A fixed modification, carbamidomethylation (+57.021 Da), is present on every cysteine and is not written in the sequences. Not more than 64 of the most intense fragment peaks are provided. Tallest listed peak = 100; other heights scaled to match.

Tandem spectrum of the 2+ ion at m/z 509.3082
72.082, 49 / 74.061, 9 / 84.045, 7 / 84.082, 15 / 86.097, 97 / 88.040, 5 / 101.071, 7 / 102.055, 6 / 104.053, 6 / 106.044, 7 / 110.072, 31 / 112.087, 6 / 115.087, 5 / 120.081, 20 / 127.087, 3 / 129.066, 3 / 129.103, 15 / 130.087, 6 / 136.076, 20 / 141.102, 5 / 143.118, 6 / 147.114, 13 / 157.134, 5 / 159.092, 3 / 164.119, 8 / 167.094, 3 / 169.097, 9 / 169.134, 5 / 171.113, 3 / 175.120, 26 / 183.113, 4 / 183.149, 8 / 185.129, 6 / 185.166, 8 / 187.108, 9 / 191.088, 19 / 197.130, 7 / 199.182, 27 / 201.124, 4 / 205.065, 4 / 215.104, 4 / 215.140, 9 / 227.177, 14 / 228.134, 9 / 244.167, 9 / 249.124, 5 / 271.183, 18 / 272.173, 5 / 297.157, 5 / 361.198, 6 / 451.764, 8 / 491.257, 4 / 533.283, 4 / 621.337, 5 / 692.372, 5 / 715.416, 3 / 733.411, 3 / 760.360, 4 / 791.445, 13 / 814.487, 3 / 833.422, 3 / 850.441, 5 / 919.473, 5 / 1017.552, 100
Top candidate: ILVAGGFGVGK
Assignment confidence: confident, 99%
Other possibilities: nothing close
Error: -0.0 ppm
Matched intensity: 41%
Bonds covered: 6 of 10
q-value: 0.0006
Order not shown by the fragments: G5-G8
Identified fragments: imm(V) at 72.082, imm(K-NH3) at 84.082, imm(L/I) at 86.097, imm(F) at 120.081, y1-H2O at 129.103, y1-NH3 at 130.087, y1 at 147.114, y2-NH3 at 187.108, a2 at 199.182, b2 at 227.177, int(VAG) at 228.134, y7 at 621.337, y8 at 692.372, b8 at 715.416, y9 at 791.445, b9 at 814.487

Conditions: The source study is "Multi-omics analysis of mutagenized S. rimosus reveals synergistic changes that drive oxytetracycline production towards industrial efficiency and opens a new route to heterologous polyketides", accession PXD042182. Taxonomy: Streptomyces rimosus subsp. rimosus. Recorded for this sample: material: cells. The enzyme used for digestion was trypsin. The data come from Q Exactive HF. The software merged each recognised isotope cluster into one peak at charge 1.